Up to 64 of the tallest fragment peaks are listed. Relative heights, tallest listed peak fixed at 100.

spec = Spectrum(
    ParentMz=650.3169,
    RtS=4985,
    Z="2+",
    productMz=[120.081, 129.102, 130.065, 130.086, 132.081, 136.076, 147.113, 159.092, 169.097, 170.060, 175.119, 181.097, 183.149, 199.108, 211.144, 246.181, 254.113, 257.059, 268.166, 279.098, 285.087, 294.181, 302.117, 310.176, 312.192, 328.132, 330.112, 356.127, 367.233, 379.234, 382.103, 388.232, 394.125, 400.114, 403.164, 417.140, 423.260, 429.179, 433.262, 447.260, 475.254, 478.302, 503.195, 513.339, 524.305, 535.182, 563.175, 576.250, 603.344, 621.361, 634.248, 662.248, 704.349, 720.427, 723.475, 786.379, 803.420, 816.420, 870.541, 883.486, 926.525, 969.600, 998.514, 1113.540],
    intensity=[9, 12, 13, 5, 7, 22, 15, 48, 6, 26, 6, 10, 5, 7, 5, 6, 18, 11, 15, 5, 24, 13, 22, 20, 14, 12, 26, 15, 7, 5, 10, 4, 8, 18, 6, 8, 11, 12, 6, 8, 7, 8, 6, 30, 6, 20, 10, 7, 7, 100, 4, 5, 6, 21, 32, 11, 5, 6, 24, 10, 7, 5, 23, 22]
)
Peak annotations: 147.113 y1 +K, 310.176 y2 +Y, 423.260 y3 +L, 524.305 y4 +T, 621.361 y5 +P, 720.427 y6 +V, 883.486 y7 +Y, 998.514 y8 +D, 1113.540 y9 +D, 302.117 b2 +WD, 417.140 b3 +D, 129.102 y1-H2O, 130.086 y1-NH3, 603.344 y5-H2O, 294.181 internal PTL-H2O, 312.192 internal PTL, 394.125 internal DDY, 475.254 internal PTLY, 136.076 immonium Y, 159.092 immonium W
Sequences that fit:
  WDDYVPTLYK	secure, 99%
PTMs: none | Termini: one end was not made by the enzyme

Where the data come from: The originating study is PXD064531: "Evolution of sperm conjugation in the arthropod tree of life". Cleavage enzyme: trypsin. The instrument was Orbitrap Fusion Lumos.